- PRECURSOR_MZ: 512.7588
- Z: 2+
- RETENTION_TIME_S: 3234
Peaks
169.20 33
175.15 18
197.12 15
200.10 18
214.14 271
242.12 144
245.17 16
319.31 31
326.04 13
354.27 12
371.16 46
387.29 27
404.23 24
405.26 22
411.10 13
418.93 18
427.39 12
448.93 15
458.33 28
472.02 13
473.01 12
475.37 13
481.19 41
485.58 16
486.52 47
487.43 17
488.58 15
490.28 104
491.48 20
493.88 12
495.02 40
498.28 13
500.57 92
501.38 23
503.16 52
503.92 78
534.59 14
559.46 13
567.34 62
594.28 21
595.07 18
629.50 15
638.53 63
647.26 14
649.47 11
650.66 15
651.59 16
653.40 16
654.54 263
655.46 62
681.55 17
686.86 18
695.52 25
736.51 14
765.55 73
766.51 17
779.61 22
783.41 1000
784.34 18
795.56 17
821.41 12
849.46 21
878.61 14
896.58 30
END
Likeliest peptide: [+57.0215]-AIESYWAK, probability 75% / something else, probability 25%
Observed mass: 1023.503 Da
Explained peaks:
a2	214.14
b2	242.12
b3	371.16
y3-NH3	387.29
y3	404.23
b4	458.33
precursor-H2O++	503.92
y4	567.34
y5	654.54
y5 iso1	655.46
y6	783.41
y6 iso1	784.34
y7	896.58

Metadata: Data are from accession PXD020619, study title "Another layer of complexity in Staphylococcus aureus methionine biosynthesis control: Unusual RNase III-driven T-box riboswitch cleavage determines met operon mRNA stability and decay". organism=Staphylococcus aureus subsp. aureus str. Newman. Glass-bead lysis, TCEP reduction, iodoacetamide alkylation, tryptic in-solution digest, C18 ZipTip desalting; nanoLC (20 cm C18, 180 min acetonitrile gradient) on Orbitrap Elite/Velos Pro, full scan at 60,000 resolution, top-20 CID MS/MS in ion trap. The sample: strain: Newman; material: cells; medium: chemically defined medium without methionine; treatment: methionine addition after methionine deprivation; dose: 10 mM methionine; time: 60 min after methionine addition; method: Orbitrap Elite, label-free. The digestion used trypsin. Tandem mass spectra were obtained by CID. Expect fragment mass errors of up to 0.5 m/z.